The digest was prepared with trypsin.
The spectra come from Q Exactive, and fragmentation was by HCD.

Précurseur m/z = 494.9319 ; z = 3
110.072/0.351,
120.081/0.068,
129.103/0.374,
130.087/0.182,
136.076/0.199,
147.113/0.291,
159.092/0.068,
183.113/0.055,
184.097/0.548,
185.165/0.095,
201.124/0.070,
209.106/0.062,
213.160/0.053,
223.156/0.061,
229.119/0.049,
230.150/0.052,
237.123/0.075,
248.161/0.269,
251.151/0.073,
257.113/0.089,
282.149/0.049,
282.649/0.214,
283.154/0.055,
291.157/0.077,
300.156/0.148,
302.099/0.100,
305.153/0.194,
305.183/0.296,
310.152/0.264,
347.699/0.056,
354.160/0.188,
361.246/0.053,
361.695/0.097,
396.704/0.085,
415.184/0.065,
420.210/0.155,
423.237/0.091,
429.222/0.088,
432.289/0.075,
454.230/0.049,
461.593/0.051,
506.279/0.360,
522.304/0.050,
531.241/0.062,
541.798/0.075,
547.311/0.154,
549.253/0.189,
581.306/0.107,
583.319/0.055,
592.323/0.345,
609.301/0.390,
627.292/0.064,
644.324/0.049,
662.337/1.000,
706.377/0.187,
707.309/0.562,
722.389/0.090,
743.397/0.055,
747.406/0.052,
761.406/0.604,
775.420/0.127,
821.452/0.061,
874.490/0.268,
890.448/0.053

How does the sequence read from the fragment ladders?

Precursor m/z 494.9319 at 3+ works out to 1481.774 Da neutral mass.

y series, read from the C-terminus, beginning at water plus a proton (19.018):
y1 147.113: +128.095 = K
y2 248.161: +101.048 = T
y3 305.183: +57.022 = G
y4 420.210: +115.027 = D
y5 549.253: +129.043 = E
y6 662.337: +113.084 = L/I
y7 761.406: +99.069 = V
y8 874.490: +113.084 = L/I
The gap from the last y ion to the whole peptide (MH+) is 608.29, which corresponds to an open gap

The b series is read from the N-terminus and starts from a proton (1.007):
b2 300.156: +299.149 = perhaps L/I + W (order unknown)
b? 609.301: +309.145 = an open gap
b? 722.389: +113.088 = L/I
b? 821.452: +99.063 = V

These singly charged ions give only part of the sequence: {299.149}{309.145}LVLEDGTK. Read L as L or I.

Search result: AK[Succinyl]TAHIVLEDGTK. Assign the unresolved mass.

299.149: AK[Succinyl], 299.148 by calculation
309.145: TAH, 309.144 by calculation
Peptide mass: 1481.773 Da (calculated).

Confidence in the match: good, 90%
Fragment ions: 110.07 -> imm H, 129.10 -> y1-H2O, 130.09 -> y1-NH3, 147.11 -> y1, 185.17 -> IV-CO internal, 209.11 -> AH internal, 213.16 -> IV internal, 223.16 -> HI-CO internal, 230.15 -> y2-H2O, 248.16 -> y2, 251.15 -> HI internal, 282.15 -> b2-H2O, 300.16 -> b2, 302.10 -> EDG internal, 305.15 -> b5²⁺, 305.18 -> y3, 310.15 -> TAH internal, 361.70 -> b6²⁺, 415.18 -> LEDG internal, 420.21 -> y4, 423.24 -> TAHI internal, 454.23 -> b4-H2O, 506.28 -> y9²⁺, 531.24 -> y5-H2O, 541.80 -> y10²⁺, 549.25 -> y5, 581.31 -> a5, 583.32 -> y11-H2O²⁺, 592.32 -> y11²⁺, 609.30 -> b5, 644.32 -> y6-H2O, 662.34 -> y6, 706.38 -> y12²⁺, 722.39 -> b6, 743.40 -> y7-H2O, 761.41 -> y7, 821.45 -> b7, 874.49 -> y8